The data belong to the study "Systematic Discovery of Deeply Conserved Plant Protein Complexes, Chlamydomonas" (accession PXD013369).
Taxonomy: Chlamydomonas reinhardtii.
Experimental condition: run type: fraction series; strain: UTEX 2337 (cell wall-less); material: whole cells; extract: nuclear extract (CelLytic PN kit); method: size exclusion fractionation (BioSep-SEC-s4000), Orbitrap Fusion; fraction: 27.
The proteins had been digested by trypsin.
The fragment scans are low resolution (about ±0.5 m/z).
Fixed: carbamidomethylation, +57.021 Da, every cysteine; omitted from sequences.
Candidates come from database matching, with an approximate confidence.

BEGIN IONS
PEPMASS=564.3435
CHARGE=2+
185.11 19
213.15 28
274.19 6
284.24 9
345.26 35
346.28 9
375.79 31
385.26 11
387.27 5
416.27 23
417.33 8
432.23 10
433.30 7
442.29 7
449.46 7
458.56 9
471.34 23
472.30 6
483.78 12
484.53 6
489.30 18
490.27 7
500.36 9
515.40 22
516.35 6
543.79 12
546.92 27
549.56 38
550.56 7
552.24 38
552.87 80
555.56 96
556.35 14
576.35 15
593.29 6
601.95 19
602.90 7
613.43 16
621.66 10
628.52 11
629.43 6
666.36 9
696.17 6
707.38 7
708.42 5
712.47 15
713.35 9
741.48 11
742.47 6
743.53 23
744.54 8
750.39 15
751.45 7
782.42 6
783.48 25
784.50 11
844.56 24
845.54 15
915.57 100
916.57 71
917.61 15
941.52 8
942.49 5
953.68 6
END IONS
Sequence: LVATDIVAGLR (0.99)
Modifications: none | Chemical formula: C50H90N14O15 | Theoretical neutral mass: 1126.6710 Da | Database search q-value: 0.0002 | Source protein: tRNA:m(4)X modification enzyme TRM13 (CHLRE_16g654992v5, A0A2K3CT40) | Location: 341-351 | Taxon: Chlamydomonas reinhardtii | Measured neutral mass: 1126.672 Da
Fragment matches:
345.26  y3
416.27  y4
515.40  y5
628.52  y6
743.53  y7
844.56  y8
915.57  y9
458.56  y9++
213.15  b2
284.24  b3
385.26  b4
500.36  b5
613.43  b6
712.47  b7
783.48  b8
953.68  b10
185.11  a2
555.56  prec-H2O++
417.33  y4 13C
516.35  y5 13C
713.35  b7 13C
744.54  y7 13C
784.50  b8 13C
845.54  y8 13C
916.57  y9 13C